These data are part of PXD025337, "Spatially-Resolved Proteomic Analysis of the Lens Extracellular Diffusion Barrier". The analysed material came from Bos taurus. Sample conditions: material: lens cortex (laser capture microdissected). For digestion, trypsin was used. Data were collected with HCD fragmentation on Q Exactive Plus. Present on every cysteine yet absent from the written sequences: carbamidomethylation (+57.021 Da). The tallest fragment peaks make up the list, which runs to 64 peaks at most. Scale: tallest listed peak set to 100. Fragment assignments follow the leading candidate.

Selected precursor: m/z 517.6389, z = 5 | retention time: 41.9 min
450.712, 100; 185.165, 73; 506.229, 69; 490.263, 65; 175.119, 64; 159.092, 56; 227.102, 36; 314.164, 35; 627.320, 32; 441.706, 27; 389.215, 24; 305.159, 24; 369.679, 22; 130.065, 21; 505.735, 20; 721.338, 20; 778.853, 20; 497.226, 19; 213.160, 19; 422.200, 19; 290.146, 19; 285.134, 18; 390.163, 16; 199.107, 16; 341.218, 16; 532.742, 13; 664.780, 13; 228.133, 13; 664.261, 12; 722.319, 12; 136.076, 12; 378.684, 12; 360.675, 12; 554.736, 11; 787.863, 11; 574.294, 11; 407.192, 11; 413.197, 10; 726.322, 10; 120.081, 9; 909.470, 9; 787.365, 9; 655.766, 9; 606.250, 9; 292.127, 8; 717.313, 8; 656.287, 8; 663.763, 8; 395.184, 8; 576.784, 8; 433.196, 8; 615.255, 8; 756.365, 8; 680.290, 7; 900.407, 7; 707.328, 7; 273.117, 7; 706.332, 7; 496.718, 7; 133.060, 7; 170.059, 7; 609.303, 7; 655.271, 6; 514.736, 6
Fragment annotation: 120.081: imm(F), 159.092: imm(W), 175.119: y1, 185.165: a2, 213.160: b2, 228.133: internal-VQ, 273.117: y2-NH3, 285.134: internal-FH, 290.146: y2, 305.159: y5-H2O++, 314.164: y5++, 341.218: b3, 369.679: y6-H2O++, 378.684: y6++, 389.215: y3, 413.197: y7-H2O++, 422.200: y7++, 441.706: y8-H2O++, 450.712: y8++, 490.263: y4, 505.735: y9-H2O++, 506.229: y9-NH3++, 514.736: y9++, 576.784: b9++, 609.303: y5-H2O, 627.320: y5, 664.780: y12-NH3++, 721.338: b12++, 756.365: y6, 778.853: b13++, 900.407: y8, 909.470: b7
Best candidate: LVQFHFHWGSSDDQGSEHTVDR, probability 99%
PTMs: none
Chemical formula: C113H158N34O37
Calculated monoisotopic mass: 2583.1527 Da
Backbone bonds with an ion: 14 of 21
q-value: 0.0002
Protein: Carbonic anhydrase 2 (CA2, P00921)
Precursor neutral mass: 2583.158 Da
Residues the ladder does not order: L1-V2, F4-H7, W8-G9, S10-D12